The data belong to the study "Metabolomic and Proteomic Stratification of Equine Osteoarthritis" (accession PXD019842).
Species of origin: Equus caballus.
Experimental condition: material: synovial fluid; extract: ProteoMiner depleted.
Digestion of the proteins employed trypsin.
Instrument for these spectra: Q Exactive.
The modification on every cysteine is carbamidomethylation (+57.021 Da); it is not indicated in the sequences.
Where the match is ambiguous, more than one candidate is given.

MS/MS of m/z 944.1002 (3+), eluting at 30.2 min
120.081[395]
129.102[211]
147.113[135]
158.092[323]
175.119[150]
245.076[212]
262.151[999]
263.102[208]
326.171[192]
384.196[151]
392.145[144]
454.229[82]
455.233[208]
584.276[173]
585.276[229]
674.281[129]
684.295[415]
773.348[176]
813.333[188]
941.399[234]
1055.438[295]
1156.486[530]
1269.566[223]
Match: NAPLDSNM(+15.99)VIFDEVITNQEGSYDSR, 90%
PTMs: oxidation on M8; Molecular formula: C119H184N32O46S; Calculated monoisotopic mass: 2829.2763 Da; Precursor error: +0.9 ppm; Backbone bonds with an ion: 8 of 24; Precursor neutral mass: 2829.279 Da
Interpreted peaks:
- Imm-F, 120.08
- a2, 158.09
- y1, 175.12
- int(DE), 245.08
- y2, 262.15
- int(FD), 263.10
- int(PLD), 326.17
- int(FDE), 392.15
- int(PLDSNM(+15.99)), 674.28
- y6, 684.30
- y7, 813.33
- y8, 941.40
- y9, 1055.44
- y10, 1156.49
- y11, 1269.57